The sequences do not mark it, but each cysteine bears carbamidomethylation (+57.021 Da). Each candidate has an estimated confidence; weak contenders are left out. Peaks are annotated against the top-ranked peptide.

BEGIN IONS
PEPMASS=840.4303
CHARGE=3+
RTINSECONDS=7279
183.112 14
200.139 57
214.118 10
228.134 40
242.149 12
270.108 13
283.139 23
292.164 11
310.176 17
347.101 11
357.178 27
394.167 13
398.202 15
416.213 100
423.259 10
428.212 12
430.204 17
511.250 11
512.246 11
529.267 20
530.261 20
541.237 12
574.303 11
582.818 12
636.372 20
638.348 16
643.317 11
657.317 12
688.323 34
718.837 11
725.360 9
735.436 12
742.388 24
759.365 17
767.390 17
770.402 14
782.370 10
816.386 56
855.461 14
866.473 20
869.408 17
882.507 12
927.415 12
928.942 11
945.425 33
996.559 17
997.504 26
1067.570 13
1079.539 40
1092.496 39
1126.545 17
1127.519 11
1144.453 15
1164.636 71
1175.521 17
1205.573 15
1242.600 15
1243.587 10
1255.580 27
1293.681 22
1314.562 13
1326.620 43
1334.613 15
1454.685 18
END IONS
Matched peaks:
  200.139 a2
  228.134 b2
  283.139 internal-PAN
  292.164 y2-H2O
  310.176 y2
  357.178 b3
  423.259 y3
  428.212 b4
  430.204 internal-PANF
  511.250 b5-H2O
  529.267 b5
  574.303 y10-NH3++
  582.818 y10++
  636.372 y5
  638.348 y11-H2O++
  643.317 internal-PANFVN
  657.317 b6
  735.436 y6
  770.402 b7
  882.507 y7
  996.559 y8
  1067.570 y9
  1127.519 b10
  1164.636 y10
  1293.681 y11
Interpretation: NLEATQIENNVEPANFVNVIYK, probability 99%
Molecular formula: C112H175N29O37
Calculated monoisotopic mass: 2518.2704 Da
Error: -0.5 ppm
Cleavages seen: 16 of 21
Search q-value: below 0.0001
From protein: AFG3 (MEDL_41288, A0A8S3TA38)
Location: 1471-1492
Organism: Mytilus edulis
Order not fixed by the main ion series: N1-L2, E8-N10, N18-V19, Y21-K22
Looks chimeric with: AVADCFTEYKELFEGAGTNPGDK, 3+, precursor 840.39. Ions: b3 242.149, y4 416.213, y7 688.323, y8 759.365, y9 816.386, y10 945.425, y11 1092.496, y12 1205.573, b11 1314.562, y13 1334.613

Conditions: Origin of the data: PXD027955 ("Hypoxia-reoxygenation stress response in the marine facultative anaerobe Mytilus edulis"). Sample source (organism): Mytilus edulis. Experimental condition: material: digestive gland mitochondria; extract: phosphoprotein enrichment; treatment: hypoxia-reoxygenation (10 min anoxia, 15 min reoxygenation). The enzyme used for digestion was trypsin. Instrument of acquisition: Q Exactive.